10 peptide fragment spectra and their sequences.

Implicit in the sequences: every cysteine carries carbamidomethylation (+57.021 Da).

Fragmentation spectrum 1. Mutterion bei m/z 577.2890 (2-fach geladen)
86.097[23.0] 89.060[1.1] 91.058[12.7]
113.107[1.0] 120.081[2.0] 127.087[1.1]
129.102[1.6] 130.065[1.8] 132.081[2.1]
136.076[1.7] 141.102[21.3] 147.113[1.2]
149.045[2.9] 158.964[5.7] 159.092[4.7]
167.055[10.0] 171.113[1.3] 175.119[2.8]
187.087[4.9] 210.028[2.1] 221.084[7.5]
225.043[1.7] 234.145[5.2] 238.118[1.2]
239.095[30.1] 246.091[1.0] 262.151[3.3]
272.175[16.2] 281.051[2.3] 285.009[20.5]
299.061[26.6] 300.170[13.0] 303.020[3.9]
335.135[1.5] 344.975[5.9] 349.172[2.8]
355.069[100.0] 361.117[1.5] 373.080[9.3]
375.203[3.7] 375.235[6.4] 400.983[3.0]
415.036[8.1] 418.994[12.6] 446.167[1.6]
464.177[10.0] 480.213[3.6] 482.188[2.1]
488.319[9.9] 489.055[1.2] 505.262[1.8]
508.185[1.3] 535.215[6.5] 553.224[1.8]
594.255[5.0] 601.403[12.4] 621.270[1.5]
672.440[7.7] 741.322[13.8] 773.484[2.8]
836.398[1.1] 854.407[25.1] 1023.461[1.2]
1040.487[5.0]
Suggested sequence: IWLFNMDSK
Estimated confidence: 0.99
Other candidates: none found
Monoisotopic mass: 1152.5638 Da; Mass error: -0.3 ppm; Measured neutral mass: 1152.563 Da
Ions assigned: 147.113 -> y1 +K; 234.145 -> y2 +S; 349.172 -> y3 +D; 480.213 -> y4 +M; 594.255 -> y5 +N; 741.322 -> y6 +F; 854.407 -> y7 +L; 1040.487 -> y8 +W; 300.170 -> b2 +IW; 129.102 -> y1-18; 836.398 -> y7-18; 1023.461 -> y8-17; 272.175 -> a2; 361.117 -> int(NMD); 375.203 -> int(LFN); 508.185 -> int(FNMD); 86.097 -> imm(L/I); 120.081 -> imm(F); 159.092 -> imm(W)

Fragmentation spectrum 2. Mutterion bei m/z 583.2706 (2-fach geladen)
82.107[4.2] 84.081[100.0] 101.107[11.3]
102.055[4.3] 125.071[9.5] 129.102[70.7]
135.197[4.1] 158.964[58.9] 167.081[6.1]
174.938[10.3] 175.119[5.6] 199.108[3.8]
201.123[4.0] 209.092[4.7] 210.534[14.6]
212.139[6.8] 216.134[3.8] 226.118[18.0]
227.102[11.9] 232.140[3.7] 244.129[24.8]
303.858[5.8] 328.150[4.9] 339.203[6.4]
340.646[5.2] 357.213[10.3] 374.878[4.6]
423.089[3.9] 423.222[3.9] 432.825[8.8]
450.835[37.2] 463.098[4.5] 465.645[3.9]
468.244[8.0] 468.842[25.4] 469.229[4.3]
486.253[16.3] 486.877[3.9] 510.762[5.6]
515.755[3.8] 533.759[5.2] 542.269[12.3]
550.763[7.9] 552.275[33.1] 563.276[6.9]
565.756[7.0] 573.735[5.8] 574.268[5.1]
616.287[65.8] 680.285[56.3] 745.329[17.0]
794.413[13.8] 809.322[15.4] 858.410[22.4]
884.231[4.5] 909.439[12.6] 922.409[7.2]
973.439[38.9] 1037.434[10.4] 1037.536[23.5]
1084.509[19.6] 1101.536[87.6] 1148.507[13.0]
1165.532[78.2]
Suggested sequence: KDIEPM(+15.99)M(+15.99)NR
Estimated confidence: 0.99
Other candidates: none found
Monoisotopic mass: 1164.5267 Da; Mass error: -0.1 ppm; Measured neutral mass: 1164.527 Da
Ions assigned: 175.119 -> y1 +R; 680.285 -> y5; 340.646 -> y5^2; 809.322 -> y6 +E; 922.409 -> y7 +I; 1037.434 -> y8 +D; 244.129 -> b2 +KD; 357.213 -> b3 +I; 486.253 -> b4 +E; 616.287 -> y5-64; 745.329 -> y6-64; 858.410 -> y7-64; 973.439 -> y8-64; 226.118 -> b2-18; 227.102 -> b2-17; 339.203 -> b3-18; 468.244 -> b4-18; 469.229 -> b4-17; 101.107 -> a1; 216.134 -> a2; 574.268 -> parent-18^2; 1165.532 -> parent; 84.081 -> imm(K-17); 102.055 -> imm(E)

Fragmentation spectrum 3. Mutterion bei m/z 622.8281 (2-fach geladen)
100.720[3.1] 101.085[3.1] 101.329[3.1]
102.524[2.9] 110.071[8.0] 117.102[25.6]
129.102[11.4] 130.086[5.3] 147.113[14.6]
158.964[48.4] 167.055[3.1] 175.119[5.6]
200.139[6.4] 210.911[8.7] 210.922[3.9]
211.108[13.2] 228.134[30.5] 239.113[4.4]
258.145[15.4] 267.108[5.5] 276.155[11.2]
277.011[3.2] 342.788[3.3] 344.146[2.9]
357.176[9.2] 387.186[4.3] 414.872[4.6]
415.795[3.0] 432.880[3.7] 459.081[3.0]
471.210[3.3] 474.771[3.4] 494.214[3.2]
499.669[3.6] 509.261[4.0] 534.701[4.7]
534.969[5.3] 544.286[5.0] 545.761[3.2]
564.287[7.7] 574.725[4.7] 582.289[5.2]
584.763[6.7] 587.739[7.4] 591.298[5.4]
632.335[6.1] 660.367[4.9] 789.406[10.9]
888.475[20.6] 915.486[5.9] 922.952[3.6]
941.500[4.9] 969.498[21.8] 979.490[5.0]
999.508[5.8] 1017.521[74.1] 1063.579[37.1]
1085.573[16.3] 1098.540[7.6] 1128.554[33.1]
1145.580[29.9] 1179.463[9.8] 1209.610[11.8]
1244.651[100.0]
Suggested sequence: VQEVERVEEK
Estimated confidence: 0.99
Other candidates: none found
Monoisotopic mass: 1243.6408 Da; Mass error: +0.7 ppm; Measured neutral mass: 1243.642 Da
Ions assigned: 147.113 -> y1 +K; 276.155 -> y2 +E; 660.367 -> y5 +RVE; 789.406 -> y6 +E; 888.475 -> y7 +V; 1017.521 -> y8 +E; 509.261 -> y8^2; 1145.580 -> y9 +Q; 228.134 -> b2 +VQ; 357.176 -> b3 +E; 969.498 -> b8; 1098.540 -> b9 +E; 129.102 -> y1-18; 130.086 -> y1-17; 258.145 -> y2-18; 387.186 -> y3-18; 999.508 -> y8-18; 1128.554 -> y9-17; 564.287 -> y9-18^2; 211.108 -> b2-17; 200.139 -> a2; 941.500 -> a8; 1244.651 -> parent

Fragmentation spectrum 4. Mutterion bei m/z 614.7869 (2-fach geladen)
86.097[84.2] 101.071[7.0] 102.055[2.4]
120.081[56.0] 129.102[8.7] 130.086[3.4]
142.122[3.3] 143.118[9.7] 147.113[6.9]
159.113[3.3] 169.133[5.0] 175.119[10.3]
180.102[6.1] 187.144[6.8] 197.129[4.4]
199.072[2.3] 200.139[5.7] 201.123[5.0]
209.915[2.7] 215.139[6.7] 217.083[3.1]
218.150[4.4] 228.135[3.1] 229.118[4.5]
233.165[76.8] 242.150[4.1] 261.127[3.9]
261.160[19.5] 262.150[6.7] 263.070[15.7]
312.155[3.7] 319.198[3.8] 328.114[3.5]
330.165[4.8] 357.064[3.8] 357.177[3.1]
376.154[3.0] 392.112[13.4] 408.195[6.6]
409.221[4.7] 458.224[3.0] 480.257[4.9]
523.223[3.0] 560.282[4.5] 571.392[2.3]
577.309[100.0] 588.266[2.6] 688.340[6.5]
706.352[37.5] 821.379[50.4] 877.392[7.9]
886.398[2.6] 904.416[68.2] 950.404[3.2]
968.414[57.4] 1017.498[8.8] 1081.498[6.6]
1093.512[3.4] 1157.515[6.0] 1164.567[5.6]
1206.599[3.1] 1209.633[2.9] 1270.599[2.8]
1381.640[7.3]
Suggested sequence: FIM(+15.99)DEPAFSR
Estimated confidence: 0.99
Other candidates: none found
Monoisotopic mass: 1227.5594 Da; Mass error: -0.1 ppm; Measured neutral mass: 1227.559 Da
Ions assigned: 175.119 -> y1 +R; 262.150 -> y2 +S; 409.221 -> y3 +F; 480.257 -> y4 +A; 577.309 -> y5 +P; 706.352 -> y6 +E; 821.379 -> y7 +D; 968.414 -> y8 +M(+15.99); 1081.498 -> y9 +I; 261.160 -> b2 +FI; 408.195 -> b3 +M(+15.99); 523.223 -> b4 +D; 560.282 -> y5-17; 688.340 -> y6-18; 904.416 -> y8-64; 950.404 -> y8-18; 1017.498 -> y9-64; 588.266 -> b5-64; 233.165 -> a2; 261.127 -> int(IM(+15.99)); 263.070 -> int(M(+15.99)D); 376.154 -> int(IM(+15.99)D); 392.112 -> int(M(+15.99)DE); 86.097 -> imm(L/I); 102.055 -> imm(E); 120.081 -> imm(F)

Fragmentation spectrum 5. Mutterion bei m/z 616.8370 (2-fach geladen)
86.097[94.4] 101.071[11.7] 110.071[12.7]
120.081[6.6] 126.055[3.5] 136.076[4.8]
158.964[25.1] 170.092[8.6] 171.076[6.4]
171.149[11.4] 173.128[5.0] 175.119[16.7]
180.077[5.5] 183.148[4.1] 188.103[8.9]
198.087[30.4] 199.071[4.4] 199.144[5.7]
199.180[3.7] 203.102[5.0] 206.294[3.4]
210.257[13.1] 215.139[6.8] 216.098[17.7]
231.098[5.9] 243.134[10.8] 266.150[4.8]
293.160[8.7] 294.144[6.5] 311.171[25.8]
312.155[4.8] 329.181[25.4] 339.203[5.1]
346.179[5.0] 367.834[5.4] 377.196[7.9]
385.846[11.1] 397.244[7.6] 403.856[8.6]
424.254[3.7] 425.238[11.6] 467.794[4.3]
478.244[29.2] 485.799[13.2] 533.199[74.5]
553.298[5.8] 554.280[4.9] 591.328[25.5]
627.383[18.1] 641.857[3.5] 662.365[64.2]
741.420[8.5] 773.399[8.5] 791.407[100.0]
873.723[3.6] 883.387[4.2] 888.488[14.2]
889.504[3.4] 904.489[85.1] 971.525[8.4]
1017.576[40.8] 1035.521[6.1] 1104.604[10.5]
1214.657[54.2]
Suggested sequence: QSIIEAITAMR
Estimated confidence: 0.99
Other candidates: none found
Monoisotopic mass: 1231.6595 Da; Mass error: -0.0 ppm; Measured neutral mass: 1231.659 Da
Ions assigned: 175.119 -> y1 +R; 377.196 -> y3 +AM; 478.244 -> y4 +T; 591.328 -> y5 +I; 662.365 -> y6 +A; 791.407 -> y7 +E; 904.489 -> y8 +I; 1017.576 -> y9 +I; 1104.604 -> y10 +S; 216.098 -> b2 +QS; 329.181 -> b3 +I; 773.399 -> y7-18; 198.087 -> b2-18; 199.071 -> b2-17; 311.171 -> b3-18; 312.155 -> b3-17; 424.254 -> b4-18; 425.238 -> b4-17; 553.298 -> b5-18; 554.280 -> b5-17; 101.071 -> a1; 188.103 -> a2; 215.139 -> int(IT); 243.134 -> int(IE); 86.097 -> imm(L/I)

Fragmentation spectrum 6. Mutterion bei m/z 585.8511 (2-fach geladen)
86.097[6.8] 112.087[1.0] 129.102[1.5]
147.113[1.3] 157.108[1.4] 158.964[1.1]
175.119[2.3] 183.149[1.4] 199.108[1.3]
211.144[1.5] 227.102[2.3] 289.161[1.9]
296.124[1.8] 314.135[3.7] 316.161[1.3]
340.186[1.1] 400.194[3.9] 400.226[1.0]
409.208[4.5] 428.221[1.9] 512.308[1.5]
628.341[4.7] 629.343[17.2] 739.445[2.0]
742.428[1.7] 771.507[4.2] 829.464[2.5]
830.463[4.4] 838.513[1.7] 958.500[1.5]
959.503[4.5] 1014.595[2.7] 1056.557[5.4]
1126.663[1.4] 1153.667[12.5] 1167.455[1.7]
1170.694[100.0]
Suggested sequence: RQDILIVTGR
Estimated confidence: 0.90
Other candidates: none found
Monoisotopic mass: 1169.6881 Da; Mass error: -0.3 ppm; Measured neutral mass: 1169.688 Da
Ions assigned: 175.119 -> y1 +R; 771.507 -> y7; 1014.595 -> y9 +QD; 400.194 -> b3 +RQD; 739.445 -> b6 +ILI; 838.513 -> b7 +V; 157.108 -> y1-18; 316.161 -> y3-17; 1170.694 -> parent; 86.097 -> imm(L/I); 112.087 -> imm(R-17)

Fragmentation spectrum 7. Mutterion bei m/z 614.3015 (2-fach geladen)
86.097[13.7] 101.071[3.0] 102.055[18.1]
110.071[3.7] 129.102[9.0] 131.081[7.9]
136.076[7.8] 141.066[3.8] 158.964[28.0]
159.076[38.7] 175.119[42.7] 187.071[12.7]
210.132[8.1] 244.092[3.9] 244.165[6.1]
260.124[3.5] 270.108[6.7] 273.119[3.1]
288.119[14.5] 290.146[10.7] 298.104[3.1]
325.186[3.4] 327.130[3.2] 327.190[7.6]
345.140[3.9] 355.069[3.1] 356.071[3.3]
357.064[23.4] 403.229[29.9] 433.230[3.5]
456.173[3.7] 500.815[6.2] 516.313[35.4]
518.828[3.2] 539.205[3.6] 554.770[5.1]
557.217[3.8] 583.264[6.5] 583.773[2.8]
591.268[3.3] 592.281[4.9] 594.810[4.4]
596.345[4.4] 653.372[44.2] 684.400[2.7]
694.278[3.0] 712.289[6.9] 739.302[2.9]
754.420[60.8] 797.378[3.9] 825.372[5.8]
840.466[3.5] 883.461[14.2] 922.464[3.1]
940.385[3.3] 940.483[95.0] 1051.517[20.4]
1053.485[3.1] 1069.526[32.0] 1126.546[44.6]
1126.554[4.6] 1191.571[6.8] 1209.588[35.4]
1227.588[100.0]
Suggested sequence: TGEGETHLIDR
Estimated confidence: 0.99
Other candidates: none found
Monoisotopic mass: 1226.5891 Da; Mass error: -0.6 ppm; Measured neutral mass: 1226.588 Da
Ions assigned: 175.119 -> y1 +R; 290.146 -> y2 +D; 403.229 -> y3 +I; 516.313 -> y4 +L; 653.372 -> y5 +H; 327.190 -> y5^2; 754.420 -> y6 +T; 883.461 -> y7 +E; 940.483 -> y8 +G; 1069.526 -> y9 +E; 1126.546 -> y10 +G; 159.076 -> b2 +TG; 288.119 -> b3 +E; 345.140 -> b4 +G; 712.289 -> b7 +ETH; 825.372 -> b8 +L; 1053.485 -> b10 +ID; 273.119 -> y2-17; 433.230 -> y7-18^2; 1051.517 -> y9-18; 554.770 -> y10-18^2; 141.066 -> b2-18; 270.108 -> b3-18; 327.130 -> b4-18; 456.173 -> b5-18; 557.217 -> b6-18; 694.278 -> b7-18; 131.081 -> a2; 260.124 -> a3; 797.378 -> a8; 1227.588 -> parent; 187.071 -> int(GE); 244.092 -> int(GEG); 86.097 -> imm(L/I); 102.055 -> imm(E); 110.071 -> imm(H)

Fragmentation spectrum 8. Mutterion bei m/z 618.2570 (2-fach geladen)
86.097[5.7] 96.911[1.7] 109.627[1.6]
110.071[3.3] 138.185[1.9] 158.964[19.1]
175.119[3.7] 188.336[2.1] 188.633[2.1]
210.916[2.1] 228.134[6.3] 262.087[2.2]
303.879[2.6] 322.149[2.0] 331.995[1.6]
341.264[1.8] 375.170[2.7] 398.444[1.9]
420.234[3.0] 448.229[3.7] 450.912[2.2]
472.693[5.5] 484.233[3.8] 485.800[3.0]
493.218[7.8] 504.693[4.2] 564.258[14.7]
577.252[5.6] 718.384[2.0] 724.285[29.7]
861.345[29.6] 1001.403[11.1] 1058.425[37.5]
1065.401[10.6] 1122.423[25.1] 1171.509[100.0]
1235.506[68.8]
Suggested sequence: IGGM(+15.99)HCAGCTR
Estimated confidence: 0.99
Other candidates: none found
Monoisotopic mass: 1234.5005 Da; Mass error: -0.9 ppm; Measured neutral mass: 1234.499 Da
Ions assigned: 175.119 -> y1 +R; 493.218 -> y4 +GCT; 564.258 -> y5 +A; 724.285 -> y6 +C; 861.345 -> y7 +H; 504.693 -> y8^2 +M(+15.99); 1065.401 -> y9 +G; 1122.423 -> y10 +G; 228.134 -> b3 +IGG; 375.170 -> b4 +M(+15.99); 472.693 -> y8-64^2; 1001.403 -> y9-64; 1058.425 -> y10-64; 448.229 -> b5-64; 1235.506 -> parent; 262.087 -> int(GGM(+15.99)); 86.097 -> imm(L/I); 110.071 -> imm(H)

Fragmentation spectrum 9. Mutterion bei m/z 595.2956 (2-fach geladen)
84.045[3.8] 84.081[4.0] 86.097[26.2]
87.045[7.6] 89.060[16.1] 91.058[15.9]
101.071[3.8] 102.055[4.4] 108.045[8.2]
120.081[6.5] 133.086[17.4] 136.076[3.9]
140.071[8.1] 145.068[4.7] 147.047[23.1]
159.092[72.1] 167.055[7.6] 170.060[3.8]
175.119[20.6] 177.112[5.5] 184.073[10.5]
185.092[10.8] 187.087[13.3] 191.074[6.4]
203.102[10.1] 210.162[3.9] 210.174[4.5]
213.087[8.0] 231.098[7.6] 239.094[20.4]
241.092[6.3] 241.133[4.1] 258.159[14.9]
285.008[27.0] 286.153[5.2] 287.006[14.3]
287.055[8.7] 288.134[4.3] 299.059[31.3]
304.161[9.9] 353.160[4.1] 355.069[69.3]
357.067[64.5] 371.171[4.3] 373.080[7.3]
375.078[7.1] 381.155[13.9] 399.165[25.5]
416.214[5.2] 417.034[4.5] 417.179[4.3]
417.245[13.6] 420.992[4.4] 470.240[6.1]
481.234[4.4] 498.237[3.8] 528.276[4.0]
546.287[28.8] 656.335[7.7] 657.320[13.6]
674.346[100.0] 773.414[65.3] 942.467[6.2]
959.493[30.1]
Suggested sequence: ETWVQELER
Estimated confidence: 0.99
Other candidates: none found
Monoisotopic mass: 1188.5775 Da; Mass error: -0.7 ppm; Measured neutral mass: 1188.577 Da
Ions assigned: 175.119 -> y1 +R; 304.161 -> y2 +E; 417.245 -> y3 +L; 546.287 -> y4 +E; 674.346 -> y5 +Q; 773.414 -> y6 +V; 959.493 -> y7 +W; 231.098 -> b2 +ET; 417.179 -> b3 +W; 286.153 -> y2-18; 528.276 -> y4-18; 656.335 -> y5-18; 657.320 -> y5-17; 942.467 -> y7-17; 213.087 -> b2-18; 399.165 -> b3-18; 498.237 -> b4-18; 102.055 -> a1; 203.102 -> a2; 288.134 -> int(TW); 84.045 -> imm(E-18); 86.097 -> imm(L/I); 101.071 -> imm(Q); 159.092 -> imm(W)

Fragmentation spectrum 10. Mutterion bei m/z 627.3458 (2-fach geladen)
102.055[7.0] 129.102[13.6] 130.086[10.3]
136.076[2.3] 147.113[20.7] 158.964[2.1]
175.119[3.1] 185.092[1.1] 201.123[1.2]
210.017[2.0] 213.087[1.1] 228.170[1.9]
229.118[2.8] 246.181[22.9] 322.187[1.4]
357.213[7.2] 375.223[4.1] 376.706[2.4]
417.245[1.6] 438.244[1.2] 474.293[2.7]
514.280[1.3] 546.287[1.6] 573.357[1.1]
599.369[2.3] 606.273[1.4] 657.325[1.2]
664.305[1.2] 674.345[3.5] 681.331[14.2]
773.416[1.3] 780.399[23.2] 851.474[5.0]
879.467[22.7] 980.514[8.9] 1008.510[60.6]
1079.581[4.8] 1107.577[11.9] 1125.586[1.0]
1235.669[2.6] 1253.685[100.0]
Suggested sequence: (-17.03)-QGIRNEVVEVK
Estimated confidence: 0.99
Other candidates: none found
Monoisotopic mass: 1252.6776 Da; Mass error: -0.4 ppm; Measured neutral mass: 1252.677 Da
Ions assigned: 147.113 -> y1 +K; 246.181 -> y2 +V; 375.223 -> y3 +E; 474.293 -> y4 +V; 573.357 -> y5 +V; 438.244 -> b4; 681.331 -> b6 +NE; 780.399 -> b7 +V; 879.467 -> b8 +V; 1008.510 -> b9 +E; 1107.577 -> b10 +V; 129.102 -> y1-18; 130.086 -> y1-17; 228.170 -> y2-18; 357.213 -> y3-18; 664.305 -> b6-17; 851.474 -> a8; 980.514 -> a9; 1079.581 -> a10; 1253.685 -> parent; 201.123 -> int(EV-28); 229.118 -> int(EV); 102.055 -> imm(E)

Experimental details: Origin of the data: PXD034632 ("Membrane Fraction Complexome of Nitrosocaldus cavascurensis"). Sample from Candidatus Nitrosocaldus cavascurensis. The study investigates the subunit composition of the archaeal ammonia monooxygenase (AMO) complex using blue-native PAGE complexome profiling of membrane protein complexes. This dataset covers the thermophilic ammonia-oxidizing archaeon Nitrosocaldus cavascurensis, grown as a bioreactor batch culture; selected gel bands from one membrane preparation were analysed by mass spectrometry. Proteins were subjected to digestion with trypsin. Instrument: Q Exactive HF. Note that fragments of known charge are reported as if singly charged.